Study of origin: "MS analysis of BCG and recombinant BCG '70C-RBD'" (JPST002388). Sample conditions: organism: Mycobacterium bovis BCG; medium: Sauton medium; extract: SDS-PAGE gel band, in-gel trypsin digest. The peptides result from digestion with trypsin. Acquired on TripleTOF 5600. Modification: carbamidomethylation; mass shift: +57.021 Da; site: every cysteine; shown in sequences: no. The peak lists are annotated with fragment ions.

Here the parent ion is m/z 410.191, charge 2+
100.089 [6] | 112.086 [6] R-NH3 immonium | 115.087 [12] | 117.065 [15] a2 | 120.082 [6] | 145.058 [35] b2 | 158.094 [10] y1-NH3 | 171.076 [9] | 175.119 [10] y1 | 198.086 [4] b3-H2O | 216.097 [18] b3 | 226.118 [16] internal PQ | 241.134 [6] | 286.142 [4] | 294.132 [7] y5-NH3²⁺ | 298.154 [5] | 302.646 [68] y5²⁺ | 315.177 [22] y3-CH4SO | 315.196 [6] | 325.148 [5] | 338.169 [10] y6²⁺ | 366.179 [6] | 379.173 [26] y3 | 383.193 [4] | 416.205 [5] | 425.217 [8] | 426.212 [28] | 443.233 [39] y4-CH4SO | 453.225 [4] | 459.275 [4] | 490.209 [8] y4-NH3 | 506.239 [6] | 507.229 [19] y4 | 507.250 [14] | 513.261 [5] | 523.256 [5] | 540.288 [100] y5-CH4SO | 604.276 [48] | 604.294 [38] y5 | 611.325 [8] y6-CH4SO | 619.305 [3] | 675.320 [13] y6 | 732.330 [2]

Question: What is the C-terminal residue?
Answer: That is arginine (R).

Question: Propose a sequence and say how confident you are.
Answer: SGAPQGM(+15.99)R
Reliability: secure, 99%

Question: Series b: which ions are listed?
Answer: b2 and b3.